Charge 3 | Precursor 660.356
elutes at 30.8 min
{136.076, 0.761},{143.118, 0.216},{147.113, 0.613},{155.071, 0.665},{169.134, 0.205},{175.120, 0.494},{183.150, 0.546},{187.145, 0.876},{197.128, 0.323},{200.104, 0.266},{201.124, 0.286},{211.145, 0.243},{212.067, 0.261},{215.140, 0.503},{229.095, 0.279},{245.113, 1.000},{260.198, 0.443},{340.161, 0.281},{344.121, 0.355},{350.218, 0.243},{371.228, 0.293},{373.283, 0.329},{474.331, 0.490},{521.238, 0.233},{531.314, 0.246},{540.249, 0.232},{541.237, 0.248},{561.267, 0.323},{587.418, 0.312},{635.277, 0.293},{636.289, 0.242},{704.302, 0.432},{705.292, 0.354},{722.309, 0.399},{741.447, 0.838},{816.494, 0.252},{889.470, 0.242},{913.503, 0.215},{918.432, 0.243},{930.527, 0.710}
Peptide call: (+27.99)-NSKYNSLTINNDITLLK
Assignment confidence: 0.85
Other candidates: something else (0.15)
Formula: C86H143N23O30; Theoretical neutral mass: 1978.0371 Da; Intensity explained: 59%; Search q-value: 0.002
Matched peaks:
immonium Y: 136.076
y1: 147.113
y3 2+: 187.145
int(LT-H2O): 197.128
int(SL): 201.124
b2-H2O: 212.067
int(LT): 215.140
int(NN): 229.095
y2: 260.198
b3-H2O: 340.161
int(NND): 344.121
y3: 373.283
y4: 474.331
b4: 521.238
y5: 587.418
b5: 635.277
b6-H2O: 704.302
b6-NH3: 705.292
b6: 722.309
y7: 816.494
y8-NH3: 913.503
b8-H2O: 918.432
y8: 930.527

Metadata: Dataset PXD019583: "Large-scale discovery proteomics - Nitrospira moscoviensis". Derived from Nitrospira moscoviensis. Conditions of this sample: strain: M-1; genome: NZ_CP011801.1; material: cells; medium: NOB mineral salts medium with nitrite; setting: membrane bioreactor, steady state; extract: membrane protein fraction (DDM solubilised). The digest was prepared with trypsin. The instrument used was Q Exactive.